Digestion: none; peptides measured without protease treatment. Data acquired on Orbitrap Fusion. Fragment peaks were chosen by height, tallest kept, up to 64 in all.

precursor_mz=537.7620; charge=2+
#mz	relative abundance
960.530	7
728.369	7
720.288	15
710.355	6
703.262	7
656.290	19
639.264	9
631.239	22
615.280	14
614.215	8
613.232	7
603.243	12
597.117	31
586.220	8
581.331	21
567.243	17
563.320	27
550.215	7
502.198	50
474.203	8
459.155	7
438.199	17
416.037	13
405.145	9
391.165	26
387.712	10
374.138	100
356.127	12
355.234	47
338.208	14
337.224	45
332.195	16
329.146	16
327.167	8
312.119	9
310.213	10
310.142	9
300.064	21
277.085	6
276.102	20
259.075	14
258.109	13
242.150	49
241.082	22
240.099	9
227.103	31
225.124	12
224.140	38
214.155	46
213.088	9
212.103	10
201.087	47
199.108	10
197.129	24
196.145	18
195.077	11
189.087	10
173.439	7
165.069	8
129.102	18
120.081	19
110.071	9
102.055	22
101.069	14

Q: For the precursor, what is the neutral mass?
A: Mass (neutral) 1073.509 Da, computed as (m/z − 1.00728) × 2.

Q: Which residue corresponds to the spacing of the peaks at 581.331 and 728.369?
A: Here the gap is 147.038, a match for methionine (M) with oxidation with its residue mass of 147.035.

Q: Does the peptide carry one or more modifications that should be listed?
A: The answer is yes: oxidation on M6.

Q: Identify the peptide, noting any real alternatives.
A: QLIPEM[+15.9949]QEA (firm)

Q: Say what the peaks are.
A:
101.069: a1+
102.055: E immonium
201.087: y2-H2O+
214.155: a2+
224.140: b2-H2O+
225.124: b2-NH3+
242.150: b2+
329.146: y3-H2O+
337.224: b3-H2O+
338.208: b3-NH3+
355.234: b3+
356.127: PEM[+15.9949]-H2O internal
374.138: PEM[+15.9949] internal
405.145: EM[+15.9949]Q internal
502.198: PEM[+15.9949]Q internal
563.320: b5-H2O+
581.331: b5+
631.239: PEM[+15.9949]QE internal
656.290: y6-CH4SO+
703.262: y6-NH3+
710.355: b6-H2O+
720.288: y6+
728.369: b6+